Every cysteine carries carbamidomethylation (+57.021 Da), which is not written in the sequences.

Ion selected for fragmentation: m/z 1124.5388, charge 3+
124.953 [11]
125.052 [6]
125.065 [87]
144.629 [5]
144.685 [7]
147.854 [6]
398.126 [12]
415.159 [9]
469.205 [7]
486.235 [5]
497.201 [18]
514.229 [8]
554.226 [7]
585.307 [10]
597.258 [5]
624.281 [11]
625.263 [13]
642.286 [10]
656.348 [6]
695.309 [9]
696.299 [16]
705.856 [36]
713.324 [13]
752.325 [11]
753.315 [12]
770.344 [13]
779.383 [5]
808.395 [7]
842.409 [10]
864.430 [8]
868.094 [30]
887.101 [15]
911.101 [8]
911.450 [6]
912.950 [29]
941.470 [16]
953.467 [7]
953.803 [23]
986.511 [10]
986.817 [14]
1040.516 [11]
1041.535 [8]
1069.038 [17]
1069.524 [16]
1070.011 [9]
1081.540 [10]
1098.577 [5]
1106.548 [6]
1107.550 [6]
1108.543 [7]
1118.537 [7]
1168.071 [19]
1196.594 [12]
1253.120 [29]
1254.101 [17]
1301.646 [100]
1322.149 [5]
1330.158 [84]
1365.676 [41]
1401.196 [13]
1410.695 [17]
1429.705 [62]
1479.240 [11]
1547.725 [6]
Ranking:
1. GNDGAVGAAGPP[Oxidation]GPTGPTGPP[Oxidation]GFP[Oxidation]GAAGAKGEAGPQGAR, probability 0.75
2. none of these, probability 0.25
Annotated peaks: b5-17 = 398.13, b5 = 415.16, a6 = 486.24, b6-17 = 497.20, b6 = 514.23, b7-17 = 554.23, y6 = 585.31, b8-18 = 624.28, b8-17 = 625.26, b8 = 642.29, y7 = 656.35, b9-18 = 695.31, b9-17 = 696.30, y16(2+) = 705.86, b9 = 713.32, b10-18 = 752.33, b10-17 = 753.32, b10 = 770.34, y17(2+) = 779.38, y9 = 842.41, y19(2+) = 864.43, y20(2+) = 912.95, y21(2+) = 941.47, y10-17 = 953.47, y23(2+) = 1040.52, y11 = 1041.54, y24(2+) = 1069.04, y12-17 = 1081.54, y12 = 1098.58, p-18(3+) = 1118.54, y26(2+) = 1168.07, y27(2+) = 1196.59, y28(2+) = 1253.12, y29(2+) = 1301.65, y30(2+) = 1330.16, y31(2+) = 1365.68, y32(2+) = 1401.20, y16 = 1410.70, y33(2+) = 1429.71, y34(2+) = 1479.24, b19 = 1547.73

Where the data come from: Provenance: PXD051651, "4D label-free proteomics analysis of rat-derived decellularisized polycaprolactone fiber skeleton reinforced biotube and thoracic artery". The origin of the sample is Rattus norvegicus. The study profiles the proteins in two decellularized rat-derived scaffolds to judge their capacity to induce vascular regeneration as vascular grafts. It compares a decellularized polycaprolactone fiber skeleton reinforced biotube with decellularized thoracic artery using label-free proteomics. Decellularized scaffolds trypsin-digested; peptides separated on EASY-nLC 1000 nano-UHPLC, NSI ionization, analysed label-free (4D) on Orbitrap Exploris 480. Sample details: material: decellularized polycaprolactone fiber reinforced biotube. The proteins had been digested by trypsin. These are HCD spectra.